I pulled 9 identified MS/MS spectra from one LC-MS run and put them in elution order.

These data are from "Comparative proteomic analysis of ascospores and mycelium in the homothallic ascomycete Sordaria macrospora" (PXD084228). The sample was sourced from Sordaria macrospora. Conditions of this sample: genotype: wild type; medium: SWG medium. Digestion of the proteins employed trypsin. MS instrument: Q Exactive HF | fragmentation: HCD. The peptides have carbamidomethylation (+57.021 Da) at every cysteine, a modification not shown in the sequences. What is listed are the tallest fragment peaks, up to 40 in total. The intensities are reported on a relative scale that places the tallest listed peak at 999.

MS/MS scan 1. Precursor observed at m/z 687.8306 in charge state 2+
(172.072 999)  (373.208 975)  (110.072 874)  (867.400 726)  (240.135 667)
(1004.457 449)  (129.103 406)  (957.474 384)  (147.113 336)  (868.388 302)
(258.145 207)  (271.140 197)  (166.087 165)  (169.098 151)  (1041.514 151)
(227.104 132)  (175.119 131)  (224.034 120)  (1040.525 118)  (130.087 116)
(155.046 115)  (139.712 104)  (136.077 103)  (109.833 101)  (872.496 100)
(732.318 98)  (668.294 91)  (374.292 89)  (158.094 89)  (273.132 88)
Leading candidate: GNVM[Oxidation]ATQFHPEK
Confidence: 90%
Could also be: none in contention
Modifications: oxidation on M4; Elemental formula: C59H91N17O19S; Share of listed intensity explained: 55%; Protein match: Imidazole glycerol phosphate synthase hisHF (SMACR_06935, A0A8S8ZRT9); Order not fixed by the main ion series: G1-N2, A5-H9, P10-E11
Fragment annotation:
| m/z | ion |
|---|---|
| 110.072 | immonium H |
| 129.103 | y1-H2O+ |
| 130.087 | y1-NH3+ |
| 147.113 | y1+ |
| 155.046 | b2-NH3+ |
| 172.072 | b2+ |
| 227.104 | internal-PE |
| 258.145 | y2-H2O+ |
| 271.140 | b3+ |
| 373.208 | y3+ |
| 957.474 | y8+ |

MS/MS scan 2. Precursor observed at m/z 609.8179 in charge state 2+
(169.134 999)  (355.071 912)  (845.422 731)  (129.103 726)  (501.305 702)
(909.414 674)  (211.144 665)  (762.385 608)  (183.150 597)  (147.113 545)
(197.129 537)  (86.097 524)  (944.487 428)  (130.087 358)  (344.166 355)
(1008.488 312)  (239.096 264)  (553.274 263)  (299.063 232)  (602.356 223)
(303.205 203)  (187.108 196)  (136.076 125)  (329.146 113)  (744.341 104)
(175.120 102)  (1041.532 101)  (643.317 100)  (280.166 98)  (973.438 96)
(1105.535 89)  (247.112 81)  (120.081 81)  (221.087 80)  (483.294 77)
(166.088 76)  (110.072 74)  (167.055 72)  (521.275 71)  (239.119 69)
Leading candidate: LPVM[Oxidation]CTPTGVK
Confidence: 99%
Could also be: none in contention
Modifications: oxidation on M4; Elemental formula: C52H91N13O16S2; Share of listed intensity explained: 78%; Protein match: Phosphoacetylglucosamine mutase (SMACR_05188, A0A8S8ZSI7); Order not fixed by the main ion series: P7-T8
Fragment annotation:
| m/z | ion |
|---|---|
| 86.097 | immonium L/I |
| 129.103 | y1-H2O+ |
| 130.087 | y1-NH3+ |
| 147.113 | y1+ |
| 169.134 | internal-PV-CO |
| 183.150 | a2+ |
| 197.129 | internal-PV |
| 211.144 | b2+ |
| 247.112 | internal-VM[Oxidation] |
| 303.205 | y3+ |
| 344.166 | internal-PVM[Oxidation] |
| 483.294 | y5-H2O+ |
| 501.305 | y5+ |
| 521.275 | y10-CH4SO++ |
| 553.274 | y10++ |
| 602.356 | y6+ |
| 762.385 | y7+ |
| 845.422 | y8-CH4SO+ |
| 909.414 | y8+ |
| 944.487 | y9-CH4SO+ |
| 973.438 | b9+ |
| 1008.488 | y9+ |
| 1105.535 | y10+ |

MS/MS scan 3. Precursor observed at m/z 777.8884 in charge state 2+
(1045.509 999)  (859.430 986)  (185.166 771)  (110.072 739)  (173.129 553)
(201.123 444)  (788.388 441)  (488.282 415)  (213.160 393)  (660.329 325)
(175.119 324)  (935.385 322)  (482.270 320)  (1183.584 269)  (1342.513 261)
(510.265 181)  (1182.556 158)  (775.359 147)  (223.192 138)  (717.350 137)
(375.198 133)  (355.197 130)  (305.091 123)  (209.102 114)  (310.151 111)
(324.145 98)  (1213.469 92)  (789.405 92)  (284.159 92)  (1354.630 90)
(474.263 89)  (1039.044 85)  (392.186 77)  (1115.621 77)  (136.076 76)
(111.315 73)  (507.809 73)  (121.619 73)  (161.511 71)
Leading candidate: TVTAHWAANDAIER
Confidence: 99%
Could also be: none in contention
Modifications: none; Elemental formula: C67H103N21O22; Share of listed intensity explained: 63%; Protein match: methylmalonate-semialdehyde dehydrogenase (CoA acylating) (SMACR_04851, A0A8S8ZY10); Order not fixed by the main ion series: T1-V2, T3-A4, N9-D10, A11-E13
Fragment annotation:
| m/z | ion |
|---|---|
| 110.072 | immonium H |
| 173.129 | a2+ |
| 175.119 | y1+ |
| 201.123 | b2+ |
| 209.102 | internal-AH |
| 284.159 | b3-H2O+ |
| 310.151 | internal-TAH |
| 324.145 | internal-HW |
| 355.197 | b4-H2O+ |
| 482.270 | a5+ |
| 488.282 | y4+ |
| 510.265 | b5+ |
| 717.350 | y6+ |
| 788.388 | y7+ |
| 859.430 | y8+ |
| 1045.509 | y9+ |
| 1182.556 | y10+ |
| 1354.630 | y12+ |

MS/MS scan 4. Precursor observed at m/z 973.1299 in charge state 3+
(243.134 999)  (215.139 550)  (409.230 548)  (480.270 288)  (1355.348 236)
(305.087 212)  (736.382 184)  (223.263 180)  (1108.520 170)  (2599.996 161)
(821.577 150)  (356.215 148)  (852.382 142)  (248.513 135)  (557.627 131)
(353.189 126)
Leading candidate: LEIAEENQQQQLEQQQEDQQAPHR
Confidence: 90%
Could also be: none in contention
Modifications: none; Elemental formula: C119H189N39O47; Share of listed intensity explained: 66%; Protein match: tRNA N(3)-methylcytidine methyltransferase (SMACR_08355, A0A8S8ZM96); Order not fixed by the main ion series: L1-E2, A4-Q15, Q16-D18, P22-R24
Fragment annotation:
| m/z | ion |
|---|---|
| 215.139 | a2+ |
| 243.134 | b2+ |
| 356.215 | b3+ |
| 409.230 | y3+ |
| 480.270 | y4+ |
| 736.382 | y6+ |
| 1108.520 | y9+ |

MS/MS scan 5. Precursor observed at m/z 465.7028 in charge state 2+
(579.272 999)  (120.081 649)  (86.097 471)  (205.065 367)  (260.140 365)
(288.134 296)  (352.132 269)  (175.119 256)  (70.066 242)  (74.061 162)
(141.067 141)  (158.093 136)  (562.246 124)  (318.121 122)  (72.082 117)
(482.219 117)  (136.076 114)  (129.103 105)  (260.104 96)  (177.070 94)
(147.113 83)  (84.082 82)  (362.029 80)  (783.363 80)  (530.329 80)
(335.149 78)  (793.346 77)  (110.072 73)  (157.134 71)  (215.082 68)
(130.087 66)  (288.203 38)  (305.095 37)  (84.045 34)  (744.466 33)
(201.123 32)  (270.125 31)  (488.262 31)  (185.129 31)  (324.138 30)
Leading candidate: M[Oxidation]GFPFCR
Confidence: 99%
Could also be: none in contention
Modifications: oxidation on M1; Elemental formula: C41H59N11O10S2; Share of listed intensity explained: 63%; Protein match: 4-aminobutyrate aminotransferase (SMACR_01953, A0A8S8ZN27); Order not fixed by the main ion series: none
Fragment annotation:
| m/z | ion |
|---|---|
| 70.066 | immonium P |
| 120.081 | immonium F |
| 141.067 | b2-CH4SO+ |
| 158.093 | y1-NH3+ |
| 175.119 | y1+ |
| 177.070 | a2+ |
| 205.065 | b2+ |
| 288.134 | b3-CH4SO+ |
| 318.121 | y2-NH3+ |
| 324.138 | a3+ |
| 335.149 | y2+ |
| 352.132 | b3+ |
| 482.219 | y3+ |
| 562.246 | y4-NH3+ |
| 579.272 | y4+ |
| 783.363 | y6+ |

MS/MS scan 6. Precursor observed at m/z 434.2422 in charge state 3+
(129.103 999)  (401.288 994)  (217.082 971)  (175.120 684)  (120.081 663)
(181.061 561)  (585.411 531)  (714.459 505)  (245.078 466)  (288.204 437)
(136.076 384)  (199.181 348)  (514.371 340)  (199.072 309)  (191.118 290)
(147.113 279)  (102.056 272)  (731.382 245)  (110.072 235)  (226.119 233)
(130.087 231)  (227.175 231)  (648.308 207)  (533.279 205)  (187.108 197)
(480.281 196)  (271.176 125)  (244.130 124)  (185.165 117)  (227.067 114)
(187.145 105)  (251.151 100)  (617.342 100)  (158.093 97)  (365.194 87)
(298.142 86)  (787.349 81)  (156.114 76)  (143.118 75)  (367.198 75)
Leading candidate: DEVDKEAILLR
Confidence: 99%
Could also be: none in contention
Modifications: none; Elemental formula: C56H97N15O20; Share of listed intensity explained: 51%; Protein match: ethanolamine kinase (SMACR_04292, A0A8S9A210); Order not fixed by the main ion series: D1-E2, V3-K5
Fragment annotation:
| m/z | ion |
|---|---|
| 102.056 | immonium E |
| 158.093 | y1-NH3+ |
| 175.120 | y1+ |
| 199.181 | internal-IL-CO |
| 217.082 | a2+ |
| 227.067 | b2-H2O+ |
| 227.175 | internal-IL |
| 244.130 | internal-DK |
| 245.078 | b2+ |
| 271.176 | y2-NH3+ |
| 288.204 | y2+ |
| 401.288 | y3+ |
| 514.371 | y4+ |
| 585.411 | y5+ |
| 714.459 | y6+ |
| 787.349 | b7+ |

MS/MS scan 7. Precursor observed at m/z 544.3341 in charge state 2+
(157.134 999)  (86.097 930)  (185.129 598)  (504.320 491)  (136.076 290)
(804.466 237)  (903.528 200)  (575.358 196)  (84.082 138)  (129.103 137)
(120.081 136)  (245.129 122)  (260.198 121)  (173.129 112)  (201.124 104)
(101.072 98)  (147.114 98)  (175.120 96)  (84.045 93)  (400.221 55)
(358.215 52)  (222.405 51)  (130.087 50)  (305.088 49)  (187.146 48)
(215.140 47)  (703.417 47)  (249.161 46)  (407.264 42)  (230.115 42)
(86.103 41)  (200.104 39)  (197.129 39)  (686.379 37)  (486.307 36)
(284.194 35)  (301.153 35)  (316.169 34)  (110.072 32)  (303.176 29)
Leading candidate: AIVTQAPFLK
Confidence: 99%
Could also be: none in contention
Modifications: none; Elemental formula: C52H86N12O13; Share of listed intensity explained: 87%; Protein match: Phenylacetyl-CoA ligase (SMACR_04571, A0A8S9A748); Order not fixed by the main ion series: A1-I2
Fragment annotation:
| m/z | ion |
|---|---|
| 84.045 | immonium Q-NH3 |
| 84.082 | immonium K-NH3 |
| 86.097 | immonium L/I |
| 101.072 | immonium Q |
| 120.081 | immonium F |
| 129.103 | y1-H2O+ |
| 130.087 | y1-NH3+ |
| 147.114 | y1+ |
| 157.134 | a2+ |
| 173.129 | internal-VT-CO |
| 185.129 | b2+ |
| 200.104 | internal-QA |
| 201.124 | internal-VT |
| 230.115 | internal-TQ |
| 245.129 | internal-PF |
| 260.198 | y2+ |
| 284.194 | b3+ |
| 301.153 | internal-TQA |
| 316.169 | internal-APF |
| 358.215 | internal-PFL |
| 400.221 | internal-VTQA |
| 407.264 | y3+ |
| 486.307 | y4-H2O+ |
| 504.320 | y4+ |
| 575.358 | y5+ |
| 703.417 | y6+ |
| 804.466 | y7+ |
| 903.528 | y8+ |

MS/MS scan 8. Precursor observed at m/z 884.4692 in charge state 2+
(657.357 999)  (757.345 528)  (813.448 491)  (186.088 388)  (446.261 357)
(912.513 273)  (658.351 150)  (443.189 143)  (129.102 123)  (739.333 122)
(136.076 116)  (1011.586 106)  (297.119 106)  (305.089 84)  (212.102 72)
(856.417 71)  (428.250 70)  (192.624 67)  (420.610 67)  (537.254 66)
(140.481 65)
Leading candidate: [Acetyl]-SGQQSNLVVGVPNPTTK
Confidence: 90%
Could also be: none in contention
Modifications: acetylation on the N-terminus; Elemental formula: C75H126N22O27; Share of listed intensity explained: 86%; Protein match: HAD-superfamily hydrolase (SMACR_05609, A0A8S8ZQK8); Order not fixed by the main ion series: S1-Q4, S5-L7, G10-V11, P12-N13, P14-K17
Fragment annotation:
| m/z | ion |
|---|---|
| 129.102 | y1-H2O+ |
| 186.088 | internal-GQ |
| 212.102 | internal-PN |
| 297.119 | b3-H2O+ |
| 428.250 | y4-H2O+ |
| 443.189 | b4+ |
| 446.261 | y4+ |
| 657.357 | y6+ |
| 739.333 | b7-H2O+ |
| 757.345 | b7+ |
| 813.448 | y8+ |
| 856.417 | b8+ |
| 912.513 | y9+ |
| 1011.586 | y10+ |

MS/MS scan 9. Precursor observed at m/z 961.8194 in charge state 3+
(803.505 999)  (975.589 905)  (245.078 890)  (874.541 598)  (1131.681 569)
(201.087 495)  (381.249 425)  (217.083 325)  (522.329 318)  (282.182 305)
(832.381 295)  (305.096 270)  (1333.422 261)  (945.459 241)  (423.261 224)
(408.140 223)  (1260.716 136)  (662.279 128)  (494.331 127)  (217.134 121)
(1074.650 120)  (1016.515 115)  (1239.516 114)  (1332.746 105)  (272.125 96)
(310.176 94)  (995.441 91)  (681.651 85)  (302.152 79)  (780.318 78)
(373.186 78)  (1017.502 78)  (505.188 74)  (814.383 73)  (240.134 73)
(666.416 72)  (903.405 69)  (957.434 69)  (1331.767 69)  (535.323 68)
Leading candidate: DEYPFGASSDVALAEAEGVTAPAIVLYK
Confidence: 99%
Could also be: none in contention
Modifications: none; Elemental formula: C131H199N29O44; Share of listed intensity explained: 78%; Protein match: Protein disulfide-isomerase (SMACR_00384, A0A8S8ZR77); Order not fixed by the main ion series: D1-E2, F5-A7, S8-A12, L13-E15, P22-I24, Y27-K28
Fragment annotation:
| m/z | ion |
|---|---|
| 201.087 | internal-AE |
| 217.083 | a2+ |
| 240.134 | internal-APA |
| 245.078 | b2+ |
| 272.125 | internal-AEA |
| 282.182 | internal-PAI |
| 302.152 | internal-PFG |
| 310.176 | y2+ |
| 373.186 | internal-PFGA |
| 381.249 | internal-PAIV |
| 408.140 | b3+ |
| 423.261 | y3+ |
| 494.331 | internal-PAIVL |
| 505.188 | b4+ |
| 522.329 | y4+ |
| 780.318 | b7+ |
| 803.505 | y7+ |
| 874.541 | y8+ |
| 975.589 | y9+ |
| 1074.650 | y10+ |
| 1131.681 | y11+ |
| 1239.516 | b12+ |
| 1260.716 | y12+ |
| 1331.767 | y13+ |